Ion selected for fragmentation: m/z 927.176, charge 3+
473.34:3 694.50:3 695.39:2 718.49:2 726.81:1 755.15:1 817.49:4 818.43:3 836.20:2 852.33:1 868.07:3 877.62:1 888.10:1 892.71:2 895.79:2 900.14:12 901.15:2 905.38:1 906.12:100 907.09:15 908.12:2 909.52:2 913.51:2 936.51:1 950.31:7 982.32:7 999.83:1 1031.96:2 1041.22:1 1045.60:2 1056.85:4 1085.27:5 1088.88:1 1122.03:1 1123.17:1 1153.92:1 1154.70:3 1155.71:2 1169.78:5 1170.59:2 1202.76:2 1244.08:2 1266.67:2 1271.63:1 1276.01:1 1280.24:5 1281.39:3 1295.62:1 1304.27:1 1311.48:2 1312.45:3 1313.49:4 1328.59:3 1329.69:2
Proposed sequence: (+229.16)-FSM(+15.99)PSLK(+229.16)GEGPELDVNMPK(+229.16)
Conf.: highly likely
Competing matches: none found
Modifications: a TMT 6/10/11-plex tag on the N-terminus, oxidation on M3, a TMT 6/10/11-plex tag on K7 and a TMT 6/10/11-plex tag on K19; Elemental formula: C115[13C]12H206N25[15N]3O36S2; Monoisotopic mass: 2778.4905 Da; Protein: AHNAK nucleoprotein (Ahnak, E9Q616); Protein positions: 1005-1023; Order not shown by the fragments: F1-M3, P4-E9, G10-E12, L13-D14, V15-M17, P18-K19
Peaks accounted for: y2 (473.34), y5 (817.49), y10 (1328.59), y16(2+) (1085.27), b12(2+) (868.07), b14(2+) (982.32), y5 13C (818.43), y10 13C (1329.69)

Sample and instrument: Species sampled: Mus musculus. Tissue homogenized with TCEP and iodoacetamide or NEM alkylation, LysC/trypsin digestion, C18 SPE; nanoLC C18 180 min gradient, data-dependent MS/MS on Orbitrap (Fusion/Velos), some experiments with TMT SPS-MS3 quantitation. The digesting enzyme was trypsin. Spectra were acquired by CID fragmentation; the instrument was LTQ Orbitrap Velos. Fragment tolerance: 0.5 m/z.